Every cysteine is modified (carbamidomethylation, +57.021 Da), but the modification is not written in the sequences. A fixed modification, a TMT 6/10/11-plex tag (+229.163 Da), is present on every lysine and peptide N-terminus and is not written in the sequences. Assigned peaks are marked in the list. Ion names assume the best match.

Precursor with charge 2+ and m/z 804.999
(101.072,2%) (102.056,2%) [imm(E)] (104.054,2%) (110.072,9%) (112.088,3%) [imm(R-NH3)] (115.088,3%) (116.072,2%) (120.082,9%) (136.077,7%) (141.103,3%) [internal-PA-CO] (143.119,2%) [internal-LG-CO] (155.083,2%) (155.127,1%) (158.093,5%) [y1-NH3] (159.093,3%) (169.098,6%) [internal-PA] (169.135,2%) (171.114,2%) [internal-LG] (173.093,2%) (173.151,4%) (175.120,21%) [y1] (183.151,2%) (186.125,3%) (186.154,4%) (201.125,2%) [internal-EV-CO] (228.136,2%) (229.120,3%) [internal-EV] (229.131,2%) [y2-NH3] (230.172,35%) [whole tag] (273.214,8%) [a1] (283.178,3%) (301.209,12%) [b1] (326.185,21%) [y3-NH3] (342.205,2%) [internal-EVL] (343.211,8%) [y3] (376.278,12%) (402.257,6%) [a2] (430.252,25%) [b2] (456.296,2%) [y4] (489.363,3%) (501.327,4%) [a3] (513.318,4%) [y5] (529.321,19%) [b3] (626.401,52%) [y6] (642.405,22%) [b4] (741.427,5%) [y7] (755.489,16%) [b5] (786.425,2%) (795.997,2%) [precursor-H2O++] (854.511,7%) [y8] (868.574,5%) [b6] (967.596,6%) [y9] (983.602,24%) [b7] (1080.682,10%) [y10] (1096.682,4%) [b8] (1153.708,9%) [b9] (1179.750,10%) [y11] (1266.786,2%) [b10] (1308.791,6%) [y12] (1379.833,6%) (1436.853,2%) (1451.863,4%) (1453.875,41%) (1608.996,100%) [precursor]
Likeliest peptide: AEVLLLDLGLPAR [0.99]
Molecular formula: C71[13C]4H130N17[15N]O20
Matched intensity: 79%
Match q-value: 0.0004
Species: Cupriavidus necator
Neutral mass: 1607.983 Da
Order taken from the database: P11-A12

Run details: Source organism: Cupriavidus necator H16. Sample details: strain: H16; material: cells. Protein cleavage by trypsin. Analysis was carried out on Q Exactive. Charge deconvolution was applied to those fragments whose charge was readable.